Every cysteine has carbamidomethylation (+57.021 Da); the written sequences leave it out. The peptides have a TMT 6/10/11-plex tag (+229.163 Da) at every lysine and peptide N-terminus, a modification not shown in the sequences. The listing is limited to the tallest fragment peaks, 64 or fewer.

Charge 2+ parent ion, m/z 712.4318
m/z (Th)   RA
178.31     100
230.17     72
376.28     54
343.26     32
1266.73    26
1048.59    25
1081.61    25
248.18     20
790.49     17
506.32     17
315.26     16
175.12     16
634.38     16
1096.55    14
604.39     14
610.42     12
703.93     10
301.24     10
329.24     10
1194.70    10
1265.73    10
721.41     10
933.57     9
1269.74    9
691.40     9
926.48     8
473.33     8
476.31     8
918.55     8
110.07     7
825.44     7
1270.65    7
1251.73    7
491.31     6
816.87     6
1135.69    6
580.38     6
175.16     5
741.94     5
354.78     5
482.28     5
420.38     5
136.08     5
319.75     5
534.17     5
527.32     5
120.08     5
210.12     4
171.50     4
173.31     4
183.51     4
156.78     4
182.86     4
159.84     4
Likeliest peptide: IYQSVIDK
Confidence: 65%
Next best: IYQSVLDK (35%)
Identified fragments for the first candidate: 376.28 is y1 +K, 491.31 is y2 +D, 604.39 is y3 +I, 790.49 is y5 +SV, 918.55 is y6 +Q, 1081.61 is y7 +Y, 343.26 is b1 +I, 506.32 is b2 +Y, 634.38 is b3 +Q, 721.41 is b4 +S, 933.57 is b6 +VI, 1048.59 is b7 +D, 315.26 is a1, 703.93 is precursor-NH3^2, 136.08 is imm Y, 230.17 is tag ion

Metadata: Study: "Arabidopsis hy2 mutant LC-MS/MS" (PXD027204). Sampled organism(s): Arabidopsis thaliana. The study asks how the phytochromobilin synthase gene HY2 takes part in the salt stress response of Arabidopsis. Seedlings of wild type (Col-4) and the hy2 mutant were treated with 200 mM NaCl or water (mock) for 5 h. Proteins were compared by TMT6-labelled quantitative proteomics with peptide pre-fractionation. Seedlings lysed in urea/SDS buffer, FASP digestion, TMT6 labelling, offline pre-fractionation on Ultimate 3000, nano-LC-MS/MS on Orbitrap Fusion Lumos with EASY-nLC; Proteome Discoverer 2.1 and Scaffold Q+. The sample: strain: Col-4; material: seedlings; genotype: wild type; medium: half-strength Murashige and Skoog, 1% sucrose, agar; fraction: 5. The protein sample was treated with trypsin for digestion. The measurements used Orbitrap Fusion Lumos as the mass spectrometer and HCD for fragmentation.